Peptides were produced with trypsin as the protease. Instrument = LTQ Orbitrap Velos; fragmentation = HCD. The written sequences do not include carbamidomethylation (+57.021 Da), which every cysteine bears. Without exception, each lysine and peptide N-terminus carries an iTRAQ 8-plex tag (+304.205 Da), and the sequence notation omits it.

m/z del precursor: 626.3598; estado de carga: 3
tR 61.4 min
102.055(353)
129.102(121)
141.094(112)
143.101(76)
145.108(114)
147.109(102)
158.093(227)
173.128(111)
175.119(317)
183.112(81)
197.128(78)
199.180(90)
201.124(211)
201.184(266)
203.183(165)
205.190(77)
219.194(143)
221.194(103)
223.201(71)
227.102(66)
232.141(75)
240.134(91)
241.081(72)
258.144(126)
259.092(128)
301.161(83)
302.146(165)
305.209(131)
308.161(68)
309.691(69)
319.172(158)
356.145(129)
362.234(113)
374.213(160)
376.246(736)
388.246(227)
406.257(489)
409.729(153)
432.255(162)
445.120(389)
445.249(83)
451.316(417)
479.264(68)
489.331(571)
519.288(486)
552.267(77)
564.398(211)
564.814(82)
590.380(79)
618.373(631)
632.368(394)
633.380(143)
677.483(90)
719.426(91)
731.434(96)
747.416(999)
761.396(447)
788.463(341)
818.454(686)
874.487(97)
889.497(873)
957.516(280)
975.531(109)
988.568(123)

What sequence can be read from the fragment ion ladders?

The precursor has m/z 626.3598 and charge 3+, which gives a neutral mass of 1876.058 Da.

y ladder, read from the C-terminal end, beginning with water plus a proton (19.018):
y1 175.119: +156.101 = R
y2 232.141: +57.022 = G
y3 319.172: +87.031 = S
y4 432.255: +113.083 = L/I
y5 519.288: +87.033 = S
y6 632.368: +113.080 = L/I
y7 731.434: +99.066 = V
y8 788.463: +57.029 = G
From the last y ion up to MH+: 1088.60 = a stretch of undetermined residues

b ladder, starting at 1.007 for a proton, read from the N-terminus:
b1 376.246: +375.239 = A with the terminal +304.21
b2 489.331: +113.085 = L/I
b3 618.373: +129.042 = E
b4 747.416: +129.043 = E
b5 818.454: +71.038 = A
b6 889.497: +71.043 = A
b7 988.568: +99.071 = V

From b 988.568, y 788.463 and the neutral mass: 101.04 = T

The peptide matched here is ALEEAAVTGVLSLSGR; its mass is calculated as 1876.057 Da. Note that the steps do not separate L from I.

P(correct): 0.99
Ion assignments: {"imm E": 102.055, "y1-NH3": 158.093, "internal VT-CO": 173.128, "y1": 175.119, "internal VT-H2O": 183.112, "internal VT": 201.124, "y2": 232.141, "internal VTG-H2O": 240.134, "internal EE-H2O": 241.081, "internal VTG": 258.144, "internal EE": 259.092, "y3-H2O": 301.161, "y3-NH3": 302.146, "intact tag": 305.209, "y3": 319.172, "b1": 376.246, "y4": 432.255, "y9 2+": 445.249, "b2": 489.331, "y5": 519.288, "a3": 590.380, "b3": 618.373, "y6": 632.368, "y6 iso1": 633.380, "a4": 719.426, "y7": 731.434, "b4": 747.416, "y8": 788.463, "b5": 818.454, "b6": 889.497, "b7": 988.568}